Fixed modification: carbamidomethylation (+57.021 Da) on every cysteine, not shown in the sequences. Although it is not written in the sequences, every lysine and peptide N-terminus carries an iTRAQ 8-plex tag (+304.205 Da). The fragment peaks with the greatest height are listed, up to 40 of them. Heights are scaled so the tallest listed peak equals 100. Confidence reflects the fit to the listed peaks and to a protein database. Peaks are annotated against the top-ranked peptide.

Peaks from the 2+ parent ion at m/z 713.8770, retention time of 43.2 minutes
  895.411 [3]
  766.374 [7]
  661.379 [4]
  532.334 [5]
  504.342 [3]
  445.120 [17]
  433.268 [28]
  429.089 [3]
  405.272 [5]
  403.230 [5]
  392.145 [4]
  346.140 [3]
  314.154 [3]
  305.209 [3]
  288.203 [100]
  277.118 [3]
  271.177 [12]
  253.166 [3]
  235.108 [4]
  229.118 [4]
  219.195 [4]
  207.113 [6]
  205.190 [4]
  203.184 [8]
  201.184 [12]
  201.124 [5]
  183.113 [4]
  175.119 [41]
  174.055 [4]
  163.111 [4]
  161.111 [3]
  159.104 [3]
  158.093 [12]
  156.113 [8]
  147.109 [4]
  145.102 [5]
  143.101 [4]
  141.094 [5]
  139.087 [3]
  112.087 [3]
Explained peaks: y2 288.203, y1 175.119, b1 433.268, y2-NH3 271.177, y1-NH3 158.093, y6 766.374, internal SF-CO 207.113, internal VE-CO 201.124, b2 532.334, a1 405.272, y3 403.230, internal FED 392.145, b3 661.379, internal VE 229.118, internal SF 235.108, cleaved tag 305.209, internal FE 277.118, imm R-NH3 112.087, y7 895.411, a2 504.342
What it could be: {"QVESFEDLR": "high, 99%"}
PTMs: only the fixed ones | Elemental formula: C55[13C]7H99N16[15N]O21 | Theoretical neutral mass: 1425.7407 Da | Error: -0.9 ppm | Bond coverage: 6 of 8 | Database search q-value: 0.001 | Order not shown by the fragments: S4-E6

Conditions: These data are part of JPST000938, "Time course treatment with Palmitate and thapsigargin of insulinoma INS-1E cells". Sample origin: Rattus rattus. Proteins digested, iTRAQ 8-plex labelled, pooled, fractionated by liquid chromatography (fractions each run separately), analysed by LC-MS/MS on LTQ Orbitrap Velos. Conditions of this sample: material: INS-1E insulinoma cells; strain: INS-1E. Digestion: trypsin. The spectra come from LTQ Orbitrap Velos, and fragmentation was by HCD.